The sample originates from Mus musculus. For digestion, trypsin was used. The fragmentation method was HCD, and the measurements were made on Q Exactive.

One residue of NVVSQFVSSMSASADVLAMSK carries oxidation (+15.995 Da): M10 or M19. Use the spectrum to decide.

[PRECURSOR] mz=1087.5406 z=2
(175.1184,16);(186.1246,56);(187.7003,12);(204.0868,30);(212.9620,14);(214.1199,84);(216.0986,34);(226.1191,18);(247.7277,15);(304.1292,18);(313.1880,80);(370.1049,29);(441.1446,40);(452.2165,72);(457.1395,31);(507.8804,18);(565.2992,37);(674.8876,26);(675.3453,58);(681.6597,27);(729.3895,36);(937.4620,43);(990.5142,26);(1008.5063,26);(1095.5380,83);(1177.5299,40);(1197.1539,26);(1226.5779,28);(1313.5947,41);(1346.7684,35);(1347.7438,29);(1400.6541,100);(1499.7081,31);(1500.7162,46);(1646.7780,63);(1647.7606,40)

Modification at M19 explains y(4) at 452.2165, y(9) at 937.4620 and y(11) at 1095.5380; modification at M10 does not. site: M19 | peptide: NVVSQFVSSMSASADVLAM[Oxidation]SK.

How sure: confident
Annotated peaks: 186.1246 = a(2); 214.1199 = b(2); 216.0986 = internal SQ; 313.1880 = b(3); 452.2165 = y(4); 565.2992 = y(5); 675.3453 = b(6); 937.4620 = y(9); 1008.5063 = y(10); 1095.5380 = y(11); 1226.5779 = y(12); 1313.5947 = y(13); 1400.6541 = y(14); 1499.7081 = y(15); 1500.7162 = y(15) isotope; 1646.7780 = y(16)